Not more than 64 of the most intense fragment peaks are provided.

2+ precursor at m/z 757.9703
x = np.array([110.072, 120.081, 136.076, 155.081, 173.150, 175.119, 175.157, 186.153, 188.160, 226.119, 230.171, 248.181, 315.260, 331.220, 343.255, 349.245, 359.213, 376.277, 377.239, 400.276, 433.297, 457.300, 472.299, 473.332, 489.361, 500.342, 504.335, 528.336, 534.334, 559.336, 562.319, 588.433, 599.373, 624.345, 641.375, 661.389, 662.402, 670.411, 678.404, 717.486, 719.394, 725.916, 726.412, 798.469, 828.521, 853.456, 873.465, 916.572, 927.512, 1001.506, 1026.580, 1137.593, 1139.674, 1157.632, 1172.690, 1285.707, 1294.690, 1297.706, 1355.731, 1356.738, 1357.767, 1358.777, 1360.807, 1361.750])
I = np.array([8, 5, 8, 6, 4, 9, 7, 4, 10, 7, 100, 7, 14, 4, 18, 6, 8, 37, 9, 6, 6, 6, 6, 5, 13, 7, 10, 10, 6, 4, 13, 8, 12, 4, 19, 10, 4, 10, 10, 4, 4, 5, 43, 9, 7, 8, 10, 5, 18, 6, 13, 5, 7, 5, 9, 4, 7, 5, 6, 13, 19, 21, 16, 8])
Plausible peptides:
#1 [TMT6plex]-LGGAAAQEVIK[TMT6plex] | near certain
Modified residues: a TMT 6/10/11-plex tag on the N-terminus and a TMT 6/10/11-plex tag on K11
Explained intensity: 43%
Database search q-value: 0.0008
Taxon: Homo sapiens
Cleavage: one end was not made by the enzyme
Peak assignments: 230.171 [whole tag]; 315.260 [a1]; 343.255 [b1]; 376.277 [y1]; 400.276 [b2]; 457.300 [b3]; 489.361 [y2]; 500.342 [a4]; 528.336 [b4]; 588.433 [y3]; 599.373 [b5]; 670.411 [b6]; 798.469 [b7]; 916.572 [y6]; 927.512 [b8]; 1026.580 [b9]; 1139.674 [b10]; 1172.690 [y10]

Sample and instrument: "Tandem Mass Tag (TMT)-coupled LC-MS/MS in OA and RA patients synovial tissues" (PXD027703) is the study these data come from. Taxonomy: Homo sapiens. Sample details: run type: fraction series; material: synovial tissue; mixed groups: rheumatoid arthritis pools and osteoarthritis pools; extract: high pH reversed-phase peptide fraction. The digestion used trypsin. Recorded with HCD fragmentation (instrument: Q Exactive).